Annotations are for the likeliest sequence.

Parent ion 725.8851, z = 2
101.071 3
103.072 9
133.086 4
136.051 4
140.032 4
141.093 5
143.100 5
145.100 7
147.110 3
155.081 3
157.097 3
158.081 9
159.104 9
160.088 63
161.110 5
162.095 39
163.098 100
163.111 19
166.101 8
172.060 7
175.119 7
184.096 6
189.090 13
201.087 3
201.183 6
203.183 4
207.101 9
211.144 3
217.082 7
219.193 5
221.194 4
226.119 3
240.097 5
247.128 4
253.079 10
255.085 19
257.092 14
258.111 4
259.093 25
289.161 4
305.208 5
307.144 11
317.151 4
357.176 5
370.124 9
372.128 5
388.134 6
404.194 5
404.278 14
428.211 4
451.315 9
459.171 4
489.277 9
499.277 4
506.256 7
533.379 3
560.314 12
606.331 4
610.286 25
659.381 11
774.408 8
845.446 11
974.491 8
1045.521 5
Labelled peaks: y1 175.12; y2 289.16; y4 489.28; y5 560.31; b3 606.33; y6 659.38; y7 774.41; y8 845.45; y9 974.49; y10 1045.52
Peptide call: (itraq8)-TAEADVASLNR (confidence 90%)
Chemical formula: C53[13C]7H103N18[15N]O22
Calculated monoisotopic mass: 1449.7730 Da
Precursor mass error: -12.0 ppm
Explained intensity: 12%
Observed mass: 1449.756 Da
Cleavage: one end was not made by the enzyme
Stretches of unproven order: S8-L9

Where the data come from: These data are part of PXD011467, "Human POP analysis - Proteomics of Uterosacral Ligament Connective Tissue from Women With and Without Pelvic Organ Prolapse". Biological source: Homo sapiens. Sample conditions: material: uterosacral ligament connective tissue. Digest: trypsin. Spectra were acquired on Q Exactive.